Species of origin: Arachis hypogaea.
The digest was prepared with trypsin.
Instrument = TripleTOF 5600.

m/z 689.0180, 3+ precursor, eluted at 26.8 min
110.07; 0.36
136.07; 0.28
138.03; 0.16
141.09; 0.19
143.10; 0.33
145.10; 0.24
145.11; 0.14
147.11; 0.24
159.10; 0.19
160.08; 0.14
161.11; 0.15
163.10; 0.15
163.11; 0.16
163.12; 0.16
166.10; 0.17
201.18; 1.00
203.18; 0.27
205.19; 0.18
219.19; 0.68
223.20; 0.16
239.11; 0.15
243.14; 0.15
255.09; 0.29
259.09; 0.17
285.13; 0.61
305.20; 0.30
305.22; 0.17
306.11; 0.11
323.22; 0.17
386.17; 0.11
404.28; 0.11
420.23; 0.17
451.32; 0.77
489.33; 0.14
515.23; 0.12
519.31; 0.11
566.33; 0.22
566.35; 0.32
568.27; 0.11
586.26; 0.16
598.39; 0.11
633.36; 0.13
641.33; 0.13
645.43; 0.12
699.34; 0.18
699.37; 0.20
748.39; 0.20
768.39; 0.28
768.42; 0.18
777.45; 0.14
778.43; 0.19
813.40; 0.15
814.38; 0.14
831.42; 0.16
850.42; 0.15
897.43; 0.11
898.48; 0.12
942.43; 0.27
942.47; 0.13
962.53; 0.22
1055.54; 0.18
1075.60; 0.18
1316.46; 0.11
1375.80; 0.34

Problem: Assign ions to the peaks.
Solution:
* 451.32 = y1
* 566.35 = y2
* 768.39 = y4
* 897.43 = y5
* 285.13 = b2
* 515.23 = b4
* 586.26 = b5
* 699.34 = b6
* 813.40 = b7
* 942.43 = b8
* 831.42 = y12-H2O(2+)
* 110.07 = immonium H

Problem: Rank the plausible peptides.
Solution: FHTEALNELLESDDK[+304.2054] (99%)

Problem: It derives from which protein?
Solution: eRF1/Pelota-like N-terminal domain-containing protein (Ahy_A05g022579, A0A445D0X9), residues 262 to 276 (not unique: other genes encoding it, 3).